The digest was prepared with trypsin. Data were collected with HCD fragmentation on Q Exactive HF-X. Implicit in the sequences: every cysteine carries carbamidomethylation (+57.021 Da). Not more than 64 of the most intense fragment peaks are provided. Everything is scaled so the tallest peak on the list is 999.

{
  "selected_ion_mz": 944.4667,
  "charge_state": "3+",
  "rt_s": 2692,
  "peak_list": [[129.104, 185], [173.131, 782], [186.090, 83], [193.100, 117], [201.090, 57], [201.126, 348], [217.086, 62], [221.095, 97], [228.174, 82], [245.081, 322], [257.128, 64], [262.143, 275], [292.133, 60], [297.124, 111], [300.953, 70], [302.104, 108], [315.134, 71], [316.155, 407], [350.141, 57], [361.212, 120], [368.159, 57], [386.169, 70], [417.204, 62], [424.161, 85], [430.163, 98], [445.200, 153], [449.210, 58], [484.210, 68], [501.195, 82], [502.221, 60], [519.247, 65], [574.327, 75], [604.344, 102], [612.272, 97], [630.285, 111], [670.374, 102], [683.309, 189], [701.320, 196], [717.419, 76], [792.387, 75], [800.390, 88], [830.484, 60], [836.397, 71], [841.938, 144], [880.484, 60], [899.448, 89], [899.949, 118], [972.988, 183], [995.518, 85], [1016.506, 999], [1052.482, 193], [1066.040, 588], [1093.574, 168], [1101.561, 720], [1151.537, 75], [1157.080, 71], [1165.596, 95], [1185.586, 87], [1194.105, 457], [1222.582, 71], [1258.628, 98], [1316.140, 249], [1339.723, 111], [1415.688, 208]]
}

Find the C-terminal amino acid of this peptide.
D = aspartate.

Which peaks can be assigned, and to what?
y2	262.143
y3	361.212
y5	574.327
y13	1339.723
y13(2+)	670.374
y16(2+)	841.938
y17(2+)	899.448
y18(2+)	972.988
y19(2+)	1016.506
y20(2+)	1066.040
y21(2+)	1101.561
y22(2+)	1165.596
y23(2+)	1194.105
y24(2+)	1258.628
y25(2+)	1316.140
b2	201.126
b3	316.155
b4	445.200
b5	502.221
b6	630.285
b7	701.320
b8	800.390
y22-NH3(2+)	1157.080
y23-NH3(2+)	1185.586
b5-H2O	484.210
b6-H2O	612.272
b7-H2O	683.309
a2	173.131
a4	417.204
internal GQ	186.090
internal DE-CO	217.086
internal VK	228.174
internal DE	245.081
internal GQA	257.128
internal EGQ-H2O	297.124
internal DEG	302.104
internal EGQ	315.134
internal SFD	350.141
internal DEGQ	430.163
internal VSFD	449.210
y17(2+)+i	899.949

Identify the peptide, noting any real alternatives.
SLDEGQAVSFDVEDGQRGPQAANVVKD
P(correct): 99%

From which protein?
Cold-shock protein (cspC, A0A1D2KNC0, Brochothrix thermosphacta), residues 40 to 66.

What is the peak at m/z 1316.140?
For m/z 1316.140, the assignment is y25(2+): the last 25 residues (DEGQAVSFDVEDGQRGPQAANVVKD), charge 2+.